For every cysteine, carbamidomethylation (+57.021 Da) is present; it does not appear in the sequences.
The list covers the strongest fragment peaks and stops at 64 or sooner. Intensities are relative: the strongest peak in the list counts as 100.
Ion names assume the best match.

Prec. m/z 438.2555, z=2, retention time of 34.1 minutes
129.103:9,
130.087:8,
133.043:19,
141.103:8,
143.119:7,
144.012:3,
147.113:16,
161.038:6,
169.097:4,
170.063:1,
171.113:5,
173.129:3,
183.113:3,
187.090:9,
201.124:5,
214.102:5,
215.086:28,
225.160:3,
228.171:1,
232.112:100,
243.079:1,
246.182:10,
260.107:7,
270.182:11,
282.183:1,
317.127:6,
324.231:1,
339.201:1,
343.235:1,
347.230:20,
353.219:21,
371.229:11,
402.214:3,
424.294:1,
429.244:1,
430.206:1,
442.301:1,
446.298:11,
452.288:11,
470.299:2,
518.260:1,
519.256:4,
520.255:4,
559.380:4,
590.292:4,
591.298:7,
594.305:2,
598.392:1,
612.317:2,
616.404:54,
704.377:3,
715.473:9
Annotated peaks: y1 (147.11) | y2 (246.18) | y3 (347.23) | y4 (446.30) | y5 (559.38) | y6 (616.40) | y7 (715.47) | b2 (260.11) | b3 (317.13) | y1-H2O (129.10) | y1-NH3 (130.09) | y2-H2O (228.17) | y6-H2O (598.39) | b6-H2O (612.32) | a1 (133.04) | a2 (232.11) | internal-GL-CO (143.12) | internal-GL (171.11) | internal-VT-CO (173.13) | internal-VT-H2O (183.11) | internal-VT (201.12) | internal-VGL (270.18) | internal-GLVT (371.23)
Peptide: CVGLVTVK
P(correct): 99%
Theoretical neutral mass: 874.4946 Da
Precursor mass error: +2.1 ppm
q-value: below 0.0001
Source protein: Inosine-5'-monophosphate dehydrogenase (guaB, Q577G1)
Position in protein: 200-207
Species: Brucella abortus
Residues whose order the peaks leave open: none

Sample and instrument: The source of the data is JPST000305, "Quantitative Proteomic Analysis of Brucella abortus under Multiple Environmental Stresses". Sample: Brucella abortus. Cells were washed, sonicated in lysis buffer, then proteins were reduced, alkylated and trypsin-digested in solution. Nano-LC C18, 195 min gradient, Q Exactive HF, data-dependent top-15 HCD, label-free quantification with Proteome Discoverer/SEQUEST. Recorded for this sample: strain: 104-M; material: cells. Proteolysis: trypsin.